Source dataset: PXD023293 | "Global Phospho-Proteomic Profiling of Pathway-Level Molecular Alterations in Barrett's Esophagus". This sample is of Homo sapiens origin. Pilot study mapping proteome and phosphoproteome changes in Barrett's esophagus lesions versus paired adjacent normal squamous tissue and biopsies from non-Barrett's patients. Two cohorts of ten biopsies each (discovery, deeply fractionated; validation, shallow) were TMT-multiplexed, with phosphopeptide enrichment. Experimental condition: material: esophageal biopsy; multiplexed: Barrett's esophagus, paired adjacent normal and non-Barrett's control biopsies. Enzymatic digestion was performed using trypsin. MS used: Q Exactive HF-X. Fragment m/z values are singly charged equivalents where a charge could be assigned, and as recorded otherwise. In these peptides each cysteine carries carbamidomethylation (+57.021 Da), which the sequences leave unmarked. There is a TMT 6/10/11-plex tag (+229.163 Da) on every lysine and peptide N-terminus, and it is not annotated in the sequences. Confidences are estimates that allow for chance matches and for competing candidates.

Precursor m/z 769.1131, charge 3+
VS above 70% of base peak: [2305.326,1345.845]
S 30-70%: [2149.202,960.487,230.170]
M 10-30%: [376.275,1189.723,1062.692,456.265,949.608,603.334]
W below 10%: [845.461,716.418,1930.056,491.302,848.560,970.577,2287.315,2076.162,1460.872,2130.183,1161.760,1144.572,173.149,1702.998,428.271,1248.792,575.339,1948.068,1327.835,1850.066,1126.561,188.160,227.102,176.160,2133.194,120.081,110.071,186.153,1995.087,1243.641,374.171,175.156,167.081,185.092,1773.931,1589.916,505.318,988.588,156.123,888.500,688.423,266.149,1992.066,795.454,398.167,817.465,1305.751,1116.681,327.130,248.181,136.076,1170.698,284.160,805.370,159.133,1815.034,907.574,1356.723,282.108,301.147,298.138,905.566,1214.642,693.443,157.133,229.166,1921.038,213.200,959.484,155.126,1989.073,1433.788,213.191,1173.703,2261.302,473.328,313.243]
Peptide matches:
  PEFLEDPSVLTKDK (confidence 99%)
Mods: only the fixed ones
Mass error: -0.5 ppm
From protein: Lamina-associated polypeptide 2, isoform alpha (TMPO, P42166)
Residues: 2-15
Organism: Homo sapiens
Residues the ladder does not order: P1-E2
Assigned peaks: 376.275 y_1, 491.302 y_2, 848.560 y_3, 949.608 y_4, 1062.692 y_5, 1161.760 y_6, 1248.792 y_7, 1345.845 y_8, 1460.872 y_9, 1589.916 y_10, 795.454 y_10++, 1702.998 y_11, 1850.066 y_12, 456.265 b_2, 603.334 b_3, 716.418 b_4, 845.461 b_5, 960.487 b_6, 1144.572 b_8, 1243.641 b_9, 1356.723 b_10, 1815.034 b_12, 1930.056 b_13, 1327.835 y_8-H2O, 1126.561 b_8-H2O, 428.271 a_2, 575.339 a_3, 688.423 a_4, 817.465 a_5, 2305.326 precursor, 167.081 internal-PS-H2O, 185.092 internal-PS, 266.149 internal-PSV-H2O, 284.160 internal-PSV, 120.081 F immonium, 230.170 intact tag